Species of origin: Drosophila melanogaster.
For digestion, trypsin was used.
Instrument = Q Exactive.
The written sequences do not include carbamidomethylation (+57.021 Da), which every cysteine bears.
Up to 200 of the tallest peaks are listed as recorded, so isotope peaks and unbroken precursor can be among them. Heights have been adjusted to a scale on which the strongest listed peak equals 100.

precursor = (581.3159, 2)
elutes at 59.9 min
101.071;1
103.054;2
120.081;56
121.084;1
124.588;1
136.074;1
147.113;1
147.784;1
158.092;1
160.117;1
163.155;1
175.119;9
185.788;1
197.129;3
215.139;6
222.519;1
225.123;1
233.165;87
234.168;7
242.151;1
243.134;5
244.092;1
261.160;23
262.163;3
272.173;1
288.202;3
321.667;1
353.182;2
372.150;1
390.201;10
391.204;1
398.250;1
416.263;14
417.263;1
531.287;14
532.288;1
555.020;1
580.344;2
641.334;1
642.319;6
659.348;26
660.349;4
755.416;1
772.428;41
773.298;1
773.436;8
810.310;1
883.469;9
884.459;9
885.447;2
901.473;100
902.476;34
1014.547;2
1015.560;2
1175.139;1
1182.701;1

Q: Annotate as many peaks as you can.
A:
- 175.119: y1 +R
- 288.202: y2 +I
- 416.263: y3 +Q
- 531.287: y4 +D
- 659.348: y5 +Q
- 772.428: y6 +L
- 901.473: y7 +E
- 1014.547: y8 +I
- 261.160: b2 +FI
- 390.201: b3 +E
- 158.092: y1-NH3
- 398.250: y3-H2O
- 641.334: y5-H2O
- 642.319: y5-NH3
- 321.667: y5-NH3++
- 883.469: y7-H2O
- 233.165: a2
- 215.139: internal IE-CO
- 225.123: internal IE-H2O
- 242.151: internal LQ
- 243.134: internal IE
- 244.092: internal QD
- 372.150: internal QDQ
- 101.071: imm Q
- 120.081: imm F
- 121.084: imm F 13C
- 234.168: a2 13C
- 262.163: b2 13C
- 391.204: b3 13C
- 417.263: y3 13C
- 532.288: y4 13C
- 660.349: y5 13C
- 773.436: y6 13C
- 902.476: y7 13C

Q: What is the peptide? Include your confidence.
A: FIELQDQIR - 99%

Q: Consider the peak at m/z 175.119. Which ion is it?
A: The ion at m/z 175.119 is y1, corresponding to the last residue (R), charge 1+.

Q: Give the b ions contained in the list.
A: b2 and b3.

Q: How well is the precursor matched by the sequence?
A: Calculated m/z 581.3168 implies an error of -1.5 ppm.

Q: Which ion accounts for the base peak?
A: Peak m/z 901.473 -> y7: the last 7 residues (ELQDQIR), charge 1+.